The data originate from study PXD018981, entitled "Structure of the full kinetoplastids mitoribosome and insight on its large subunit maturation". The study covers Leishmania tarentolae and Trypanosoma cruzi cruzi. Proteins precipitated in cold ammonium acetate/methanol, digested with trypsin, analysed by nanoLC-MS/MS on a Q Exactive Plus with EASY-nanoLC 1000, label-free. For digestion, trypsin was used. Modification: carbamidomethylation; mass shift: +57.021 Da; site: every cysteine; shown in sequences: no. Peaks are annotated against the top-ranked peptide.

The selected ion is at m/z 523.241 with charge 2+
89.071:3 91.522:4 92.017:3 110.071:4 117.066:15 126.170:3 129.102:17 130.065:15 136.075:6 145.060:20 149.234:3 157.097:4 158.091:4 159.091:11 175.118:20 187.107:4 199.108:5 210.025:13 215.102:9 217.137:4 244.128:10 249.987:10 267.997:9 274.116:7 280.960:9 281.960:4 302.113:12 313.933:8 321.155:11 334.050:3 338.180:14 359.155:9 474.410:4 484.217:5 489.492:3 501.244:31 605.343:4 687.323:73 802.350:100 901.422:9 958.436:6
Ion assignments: 117.066 [a2]; 129.102 [GV-CO internal]; 136.075 [imm. Y]; 145.060 [b2]; 157.097 [GV internal]; 158.091 [y1-NH3]; 159.091 [imm. W]; 175.118 [y1]; 187.107 [VD-CO internal]; 215.102 [VD internal]; 244.128 [b3]; 274.116 [DW-CO internal]; 302.113 [DW internal]; 321.155 [y2-NH3]; 338.180 [y2]; 359.155 [b4]; 484.217 [y3-NH3]; 501.244 [y3]; 687.323 [y4]; 802.350 [y5]; 901.422 [y6]; 958.436 [y7]
Top hit: SGVDWYYR, probability 0.99
Modified residues: none
Chemical formula: C49H64N12O14
Calculated mass: 1044.4665 Da
Cleavages seen: 7 of 7
Precursor neutral mass: 1044.467 Da